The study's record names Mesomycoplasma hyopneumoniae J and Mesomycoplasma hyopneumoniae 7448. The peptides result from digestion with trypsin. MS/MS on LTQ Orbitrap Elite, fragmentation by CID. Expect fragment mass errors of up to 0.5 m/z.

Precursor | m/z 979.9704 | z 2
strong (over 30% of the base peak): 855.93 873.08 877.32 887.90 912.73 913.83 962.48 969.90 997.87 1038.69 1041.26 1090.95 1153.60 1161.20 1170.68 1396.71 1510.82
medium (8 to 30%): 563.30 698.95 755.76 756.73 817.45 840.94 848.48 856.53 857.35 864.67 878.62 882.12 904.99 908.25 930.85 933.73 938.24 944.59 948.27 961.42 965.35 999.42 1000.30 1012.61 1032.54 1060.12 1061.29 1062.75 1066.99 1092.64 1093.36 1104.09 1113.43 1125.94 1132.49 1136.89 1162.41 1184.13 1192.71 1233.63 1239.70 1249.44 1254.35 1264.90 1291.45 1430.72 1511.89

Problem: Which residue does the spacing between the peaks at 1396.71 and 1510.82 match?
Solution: Subtraction gives 114.11, which matches the residue mass of asparagine (N) (114.04).

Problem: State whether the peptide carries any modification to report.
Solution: Yes. On the peptide: oxidation on M13.

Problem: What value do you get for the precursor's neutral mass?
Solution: That works out to 1957.926 Da: (m/z − 1.00728) × 2.

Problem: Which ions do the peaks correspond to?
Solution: 1396.71 [y11] | 1170.68 [y9] | 855.93 [y14^2] | 1510.82 [y12] | 698.95 [y11^2] | 1511.89 [y12 M+1] | 563.30 [b5] | 944.59 [y7]

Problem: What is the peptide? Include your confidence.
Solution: TFSINPEPEFEKM(+15.99)FLN
Confidence: confident, 99%

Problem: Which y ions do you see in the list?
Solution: y7, y9, y11, y12 and y14.